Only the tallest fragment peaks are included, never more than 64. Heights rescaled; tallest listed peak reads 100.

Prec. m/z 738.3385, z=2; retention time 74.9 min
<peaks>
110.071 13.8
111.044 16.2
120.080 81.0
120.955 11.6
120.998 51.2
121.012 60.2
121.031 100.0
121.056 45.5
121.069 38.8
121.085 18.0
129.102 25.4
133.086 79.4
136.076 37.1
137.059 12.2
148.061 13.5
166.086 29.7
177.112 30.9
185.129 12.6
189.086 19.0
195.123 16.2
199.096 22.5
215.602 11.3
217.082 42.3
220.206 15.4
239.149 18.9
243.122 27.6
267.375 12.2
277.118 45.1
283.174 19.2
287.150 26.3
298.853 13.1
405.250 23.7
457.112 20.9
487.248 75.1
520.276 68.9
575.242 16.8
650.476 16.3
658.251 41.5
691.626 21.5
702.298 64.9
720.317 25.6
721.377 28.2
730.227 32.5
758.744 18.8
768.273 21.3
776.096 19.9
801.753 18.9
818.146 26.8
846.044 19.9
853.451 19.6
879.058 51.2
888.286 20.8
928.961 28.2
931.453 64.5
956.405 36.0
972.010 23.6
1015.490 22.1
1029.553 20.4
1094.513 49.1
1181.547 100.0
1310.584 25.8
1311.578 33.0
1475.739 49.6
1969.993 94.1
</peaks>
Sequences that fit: {"KLYDPGQEYSEF": 0.99}
Modified residues: none; Formula: C68H94N14O23; Calculated mass: 1474.6616 Da; Precursor error: +0.6 ppm; Backbone bonds with an ion: 6 of 11; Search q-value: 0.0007; Protein: Rho GTPase-activating protein 29 (ARHGAP29, Q52LW3); Location: 455-466; Organism: Homo sapiens; Observed mass: 1474.662 Da
Peak annotations: 166.086 y1 +F, 956.405 y8, 405.250 b3 +KLY, 520.276 b4 +D, 931.453 b8, 1094.513 b9 +Y, 1181.547 b10 +S, 1310.584 b11 +E, 277.118 y2-18, 575.242 int(PGQEY), 120.080 imm F, 136.076 imm Y, 1311.578 b11 isotope

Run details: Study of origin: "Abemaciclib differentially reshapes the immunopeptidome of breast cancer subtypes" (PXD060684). Source species: Homo sapiens. Experimental condition: strain: CAMA-1; material: cell line; health: breast adenocarcinoma (HR+); treatment: abemaciclib. Take into account that no protease digestion was applied to these peptides. The instrument was LTQ FT.